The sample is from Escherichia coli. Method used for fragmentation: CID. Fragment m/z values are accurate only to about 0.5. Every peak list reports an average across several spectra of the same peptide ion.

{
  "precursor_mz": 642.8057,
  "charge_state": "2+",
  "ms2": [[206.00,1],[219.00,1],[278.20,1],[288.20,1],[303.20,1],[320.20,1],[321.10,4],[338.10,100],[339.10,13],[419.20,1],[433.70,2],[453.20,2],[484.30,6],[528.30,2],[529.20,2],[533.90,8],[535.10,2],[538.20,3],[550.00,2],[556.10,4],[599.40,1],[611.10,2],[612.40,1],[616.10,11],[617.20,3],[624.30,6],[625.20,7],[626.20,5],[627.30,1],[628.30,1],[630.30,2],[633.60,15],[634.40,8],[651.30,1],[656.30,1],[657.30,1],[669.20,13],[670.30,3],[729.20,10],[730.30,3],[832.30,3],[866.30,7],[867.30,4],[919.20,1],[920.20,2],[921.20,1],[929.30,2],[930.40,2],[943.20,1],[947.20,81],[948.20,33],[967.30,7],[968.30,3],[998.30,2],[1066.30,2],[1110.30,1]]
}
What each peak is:
338.10  y2
616.10  y4
729.20  y5
866.30  y6
967.30  y7
484.30  y7++
1066.30  y8
533.90  y8++
556.10  b5
669.20  b6
832.30  b7
947.20  b8
321.10  y2-NH3
538.20  b5-H2O
929.30  b8-H2O
633.60  p-H2O++
617.20  y4 iso1
670.30  b6 iso1
730.30  y5 iso1
867.30  y6 iso1
930.40  b8-H2O iso1
948.20  b8 iso1
968.30  y7 iso1
Shortlist:
1) SMVTHIYDYR 0.99
Elemental formula: C57H85N15O17S
Explained intensity: 81%
Bond coverage: 7 of 9
Protein: Uncharacterized zinc-type alcohol dehydrogenase-like protein YdjJ (ydjJ, P77280)
Position in protein: 313-322
Organism: Escherichia coli